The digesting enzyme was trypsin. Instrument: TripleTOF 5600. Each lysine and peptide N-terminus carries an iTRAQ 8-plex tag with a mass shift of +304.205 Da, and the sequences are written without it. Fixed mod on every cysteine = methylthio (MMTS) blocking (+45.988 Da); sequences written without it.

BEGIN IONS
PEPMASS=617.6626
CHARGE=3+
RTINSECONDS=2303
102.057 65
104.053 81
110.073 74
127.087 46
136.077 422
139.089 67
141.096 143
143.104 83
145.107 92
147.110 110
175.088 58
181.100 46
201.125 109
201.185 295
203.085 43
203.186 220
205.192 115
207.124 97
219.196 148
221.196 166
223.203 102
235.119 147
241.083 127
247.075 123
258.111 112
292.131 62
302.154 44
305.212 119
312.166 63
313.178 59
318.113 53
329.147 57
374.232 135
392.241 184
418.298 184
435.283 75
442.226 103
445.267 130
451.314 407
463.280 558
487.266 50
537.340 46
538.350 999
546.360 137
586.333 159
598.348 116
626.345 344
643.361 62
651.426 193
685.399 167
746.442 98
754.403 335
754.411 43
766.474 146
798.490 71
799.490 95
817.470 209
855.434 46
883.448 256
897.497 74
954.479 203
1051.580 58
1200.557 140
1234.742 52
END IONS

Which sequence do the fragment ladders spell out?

The precursor at m/z 617.6626 with charge 3+ has a neutral mass of 1849.966 Da.

y ladder, read from the C-terminal end, beginning with water plus a proton (19.018):
y1 451.314: +432.296 = K(+304.21)
y2 538.350: +87.036 = S
y3 651.426: +113.076 = L/I
y5 897.497: +246.071 = tentatively D + M, order unknown
End of the y ladder to MH+: 953.48 = unidentified residues

Starting from a proton (1.007), the b series reads from the N-terminus:
b1 392.241: +391.234 = S with the terminal +304.21
b2 463.280: +71.039 = A
b3 626.345: +163.065 = Y
b4 754.403: +128.058 = Q
b5 883.448: +129.045 = E
b6 954.479: +71.031 = A
b8 1200.557: +246.078 = tentatively D + M, order unknown
MH+ less water exceeds the last b ion by 632.41, corresponding to unidentified residues

From these steps alone: SAYQEA[246.078 Da]LSK. L is written for L/I.

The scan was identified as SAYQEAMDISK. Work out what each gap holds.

MD weighs 246.067, for the gap of 246.078.
Calculated mass 1849.971 Da; observed 1849.966 Da.

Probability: 99%
Peak identities: y1 = 451.314, y2 = 538.350, y3 = 651.426, y4 = 766.474, y5 = 897.497, b1 = 392.241, b2 = 463.280, b3 = 626.345, b4 = 754.403, b5 = 883.448, b6 = 954.479, b8 = 1200.557, b2-H2O = 445.267, a2 = 435.283, a3 = 598.348, int AM-CO = 175.088, int IS = 201.125, int AM = 203.085, int MD = 247.075, int AMD = 318.113, int QEA = 329.147, imm(M) = 104.053, imm(Y) = 136.077, cleaved tag = 305.212